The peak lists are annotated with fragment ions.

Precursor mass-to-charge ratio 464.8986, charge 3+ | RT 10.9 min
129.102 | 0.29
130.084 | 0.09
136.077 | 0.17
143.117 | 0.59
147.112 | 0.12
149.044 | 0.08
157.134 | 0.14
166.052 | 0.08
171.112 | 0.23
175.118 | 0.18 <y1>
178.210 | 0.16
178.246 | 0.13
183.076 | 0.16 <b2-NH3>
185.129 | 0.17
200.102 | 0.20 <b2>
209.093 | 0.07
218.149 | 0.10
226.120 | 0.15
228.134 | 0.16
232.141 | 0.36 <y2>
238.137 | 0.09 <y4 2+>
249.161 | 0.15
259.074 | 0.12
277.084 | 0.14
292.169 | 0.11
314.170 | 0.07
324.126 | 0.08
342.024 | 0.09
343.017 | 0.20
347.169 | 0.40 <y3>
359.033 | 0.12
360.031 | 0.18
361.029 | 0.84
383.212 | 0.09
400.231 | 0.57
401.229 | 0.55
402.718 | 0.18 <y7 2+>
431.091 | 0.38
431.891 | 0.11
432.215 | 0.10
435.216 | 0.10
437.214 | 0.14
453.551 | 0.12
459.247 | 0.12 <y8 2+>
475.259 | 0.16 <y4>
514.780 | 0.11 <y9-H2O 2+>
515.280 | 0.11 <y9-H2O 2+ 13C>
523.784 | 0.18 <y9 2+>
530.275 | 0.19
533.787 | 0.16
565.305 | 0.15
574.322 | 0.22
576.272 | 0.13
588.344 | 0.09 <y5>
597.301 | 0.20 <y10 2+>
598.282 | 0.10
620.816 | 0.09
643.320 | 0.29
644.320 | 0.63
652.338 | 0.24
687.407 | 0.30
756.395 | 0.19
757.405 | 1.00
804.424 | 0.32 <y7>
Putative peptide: AQM(ox)ELSEIKN(deam)GR
Match confidence: very strong
Modifications: oxidation on M3 and deamidation on N10
Molecular formula: C56H97N17O22S
Theoretical neutral mass: 1391.6715 Da
Precursor mass error: +1.8 ppm
Intensity explained: 21%

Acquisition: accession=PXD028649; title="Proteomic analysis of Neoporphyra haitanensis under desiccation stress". Sampled organism(s): Pyropia haitanensis. Sample details: material: thalli; treatment: desiccation to 5% relative water content. Enzyme used for proteolysis: trypsin. Run on Orbitrap Fusion Lumos, fragmented with HCD.